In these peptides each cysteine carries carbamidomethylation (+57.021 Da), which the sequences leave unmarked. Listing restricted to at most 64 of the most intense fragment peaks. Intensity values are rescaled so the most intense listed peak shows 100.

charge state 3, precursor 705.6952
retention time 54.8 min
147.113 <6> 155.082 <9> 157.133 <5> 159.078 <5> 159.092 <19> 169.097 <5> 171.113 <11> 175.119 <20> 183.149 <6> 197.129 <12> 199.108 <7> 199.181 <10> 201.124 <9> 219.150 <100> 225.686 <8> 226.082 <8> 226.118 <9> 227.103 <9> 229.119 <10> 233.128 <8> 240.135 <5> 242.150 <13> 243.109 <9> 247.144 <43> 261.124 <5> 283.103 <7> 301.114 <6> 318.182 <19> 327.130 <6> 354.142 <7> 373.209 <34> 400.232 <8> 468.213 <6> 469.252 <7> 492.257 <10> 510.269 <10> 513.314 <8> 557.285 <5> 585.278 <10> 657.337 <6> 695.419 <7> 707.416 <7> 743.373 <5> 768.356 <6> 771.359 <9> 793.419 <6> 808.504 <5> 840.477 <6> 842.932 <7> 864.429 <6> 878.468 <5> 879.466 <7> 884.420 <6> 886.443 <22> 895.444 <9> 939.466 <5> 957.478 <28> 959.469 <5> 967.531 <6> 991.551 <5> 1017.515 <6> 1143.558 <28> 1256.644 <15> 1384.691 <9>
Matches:
- FVAAVENGALWATQFHPEK 99%
Calculated monoisotopic mass: 2114.0585 Da
Precursor error: +2.5 ppm
Explained intensity: 61%
Bond coverage: 11 of 18
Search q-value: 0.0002
Source protein: Imidazole glycerol phosphate synthase subunit HisH (hisH, A0ABY6I5T0)
Location: 182-200
Observed mass: 2114.064 Da
Explained peaks:
147.113 <6>[y1] 155.082 <9>[?] 157.133 <5>[?] 159.078 <5>[?] 159.092 <19>[immonium W] 169.097 <5>[?] 171.113 <11>[int(VA)] 175.119 <20>[?] 183.149 <6>[?] 197.129 <12>[?] 199.108 <7>[int(PE-CO)] 199.181 <10>[?] 201.124 <9>[int(VE-CO)] 219.150 <100>[a2] 225.686 <8>[?] 226.082 <8>[?] 226.118 <9>[?] 227.103 <9>[int(PE)] 229.119 <10>[int(VE)] 233.128 <8>[?] 240.135 <5>[?] 242.150 <13>[int(VAA)] 243.109 <9>[int(NGA)] 247.144 <43>[b2] 261.124 <5>[?] 283.103 <7>[int(ENG-H2O)] 301.114 <6>[int(ENG)] 318.182 <19>[b3] 327.130 <6>[?] 354.142 <7>[?] 373.209 <34>[y3] 400.232 <8>[?] 468.213 <6>[?] 469.252 <7>[?] 492.257 <10>[y4-H2O] 510.269 <10>[y4] 513.314 <8>[?] 557.285 <5>[?] 585.278 <10>[?] 657.337 <6>[y5] 695.419 <7>[?] 707.416 <7>[?] 743.373 <5>[?] 768.356 <6>[?] 771.359 <9>[?] 793.419 <6>[?] 808.504 <5>[?] 840.477 <6>[?] 842.932 <7>[?] 864.429 <6>[?] 878.468 <5>[?] 879.466 <7>[?] 884.420 <6>[?] 886.443 <22>[y7] 895.444 <9>[?] 939.466 <5>[y8-H2O] 957.478 <28>[y8] 959.469 <5>[?] 967.531 <6>[?] 991.551 <5>[?] 1017.515 <6>[?] 1143.558 <28>[y9] 1256.644 <15>[y10] 1384.691 <9>[y12]

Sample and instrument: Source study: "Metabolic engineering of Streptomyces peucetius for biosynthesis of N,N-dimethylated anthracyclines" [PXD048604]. The sample was taken from Streptomyces peucetius subsp. caesius. The digest was prepared with trypsin. Instrument and fragmentation method: Q Exactive HF, HCD.